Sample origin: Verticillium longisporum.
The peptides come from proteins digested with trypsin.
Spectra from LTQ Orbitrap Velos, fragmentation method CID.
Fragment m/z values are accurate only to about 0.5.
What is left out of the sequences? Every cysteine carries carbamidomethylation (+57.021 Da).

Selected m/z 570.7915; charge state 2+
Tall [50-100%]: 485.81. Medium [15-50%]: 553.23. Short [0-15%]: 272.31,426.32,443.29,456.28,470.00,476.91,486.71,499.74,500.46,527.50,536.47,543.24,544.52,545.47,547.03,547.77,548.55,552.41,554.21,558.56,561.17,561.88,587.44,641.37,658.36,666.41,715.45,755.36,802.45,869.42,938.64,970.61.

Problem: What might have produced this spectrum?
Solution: AVPASGASGGNPR (confidence 99%)

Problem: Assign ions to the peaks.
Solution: y(11) 2+ at 485.81, prec-H2O 2+ at 561.88, b(11) at 869.42, y(11) at 970.61, y(5) at 500.46, y(2) at 272.31, y(11)-H2O 2+ at 476.91, b(7)-H2O at 536.47, y(9) at 802.45, y(8) at 715.45, y(6) at 587.44

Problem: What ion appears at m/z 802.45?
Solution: Ion: y(9). m/z: 802.45. Corresponds to the last 9 residues (SGASGGNPR), charge 1+.

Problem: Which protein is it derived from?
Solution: beta-glucosidase (BN1708_005852, A0A0G4MEI7), residues 753 to 765 (not unique: other genes encoding it, 6).